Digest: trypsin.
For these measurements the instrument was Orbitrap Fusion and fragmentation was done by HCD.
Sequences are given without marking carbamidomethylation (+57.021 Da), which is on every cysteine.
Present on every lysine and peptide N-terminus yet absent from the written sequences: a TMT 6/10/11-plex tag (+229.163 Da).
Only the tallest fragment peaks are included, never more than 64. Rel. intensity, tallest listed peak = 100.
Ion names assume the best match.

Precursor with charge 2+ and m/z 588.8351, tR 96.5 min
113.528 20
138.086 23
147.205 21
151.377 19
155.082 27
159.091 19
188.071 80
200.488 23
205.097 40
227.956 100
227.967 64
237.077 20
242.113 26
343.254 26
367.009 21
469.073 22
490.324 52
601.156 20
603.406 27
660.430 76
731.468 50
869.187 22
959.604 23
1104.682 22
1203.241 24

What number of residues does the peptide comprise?
Residue count: 9.

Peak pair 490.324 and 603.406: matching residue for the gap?
gap=113.082; residue=leucine or isoleucine (L/I); residue mass=113.084

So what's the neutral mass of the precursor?
By the relation M = (m/z − 1.00728) × 2, M is 1175.656 Da.

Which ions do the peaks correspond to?
y1 205.097, b1 343.254, b2 490.324, b3 603.406, b4 660.430, b5 731.468, int PGS 242.113, Imm-W 159.091

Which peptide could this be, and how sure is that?
LFIGAPGSW (prob. 99%)

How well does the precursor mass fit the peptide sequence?
Against the calculated m/z of 588.8344, the error is +1.2 ppm.

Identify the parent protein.
Integrin alpha-PS2 (if, P12080), residues 213 to 221.

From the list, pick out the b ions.
b1, b2, b3, b4 and b5.